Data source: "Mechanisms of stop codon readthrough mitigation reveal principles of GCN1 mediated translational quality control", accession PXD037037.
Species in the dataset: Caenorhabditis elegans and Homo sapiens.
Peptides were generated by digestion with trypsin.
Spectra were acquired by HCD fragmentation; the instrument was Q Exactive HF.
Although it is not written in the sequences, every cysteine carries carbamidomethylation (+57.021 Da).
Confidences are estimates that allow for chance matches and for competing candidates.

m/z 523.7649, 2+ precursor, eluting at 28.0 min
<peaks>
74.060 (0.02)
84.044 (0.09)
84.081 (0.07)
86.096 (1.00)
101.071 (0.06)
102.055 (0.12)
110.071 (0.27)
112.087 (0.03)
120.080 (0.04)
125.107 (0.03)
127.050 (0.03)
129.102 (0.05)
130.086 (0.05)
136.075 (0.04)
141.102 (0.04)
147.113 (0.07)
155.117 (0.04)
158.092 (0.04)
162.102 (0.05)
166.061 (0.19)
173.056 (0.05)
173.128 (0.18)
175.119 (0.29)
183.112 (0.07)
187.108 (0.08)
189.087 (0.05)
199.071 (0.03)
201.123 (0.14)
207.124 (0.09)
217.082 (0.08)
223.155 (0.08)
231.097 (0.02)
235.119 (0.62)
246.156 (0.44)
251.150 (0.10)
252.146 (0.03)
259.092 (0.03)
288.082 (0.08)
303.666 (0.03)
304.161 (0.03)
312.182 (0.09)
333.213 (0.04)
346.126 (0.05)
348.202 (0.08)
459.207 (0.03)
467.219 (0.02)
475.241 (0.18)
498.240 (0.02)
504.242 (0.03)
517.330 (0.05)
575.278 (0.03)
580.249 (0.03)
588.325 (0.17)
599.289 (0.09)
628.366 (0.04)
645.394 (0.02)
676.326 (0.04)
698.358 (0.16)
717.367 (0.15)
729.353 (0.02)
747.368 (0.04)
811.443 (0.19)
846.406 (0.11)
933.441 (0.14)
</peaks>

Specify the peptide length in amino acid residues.
It contains 8 residues.

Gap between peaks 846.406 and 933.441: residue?
Gap 87.035: serine (S), residue mass 87.032.

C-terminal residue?
R (arginine).

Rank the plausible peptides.
LSEELYHR
Estimated confidence: very high

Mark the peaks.
| m/z | ion |
|---|---|
| 175.119 | y1 |
| 475.241 | y3 |
| 588.325 | y4 |
| 717.367 | y5 |
| 846.406 | y6 |
| 933.441 | y7 |
| 467.219 | y7(2+) |
| 201.123 | b2 |
| 459.207 | b4 |
| 158.092 | y1-NH3 |
| 183.112 | b2-H2O |
| 173.128 | a2 |
| 189.087 | int SE-CO |
| 199.071 | int SE-H2O |
| 217.082 | int SE |
| 231.097 | int EE-CO |
| 259.092 | int EE |
| 346.126 | int SEE |
| 84.044 | imm E-H2O |
| 86.096 | imm L/I |
| 102.055 | imm E |
| 110.071 | imm H |
| 112.087 | imm R-NH3 |
| 136.075 | imm Y |

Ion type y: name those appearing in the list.
y1, y3, y4, y5, y6 and y7.

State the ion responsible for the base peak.
The ion at m/z 86.096 is imm L/I, corresponding to the immonium ion of leucine or isoleucine.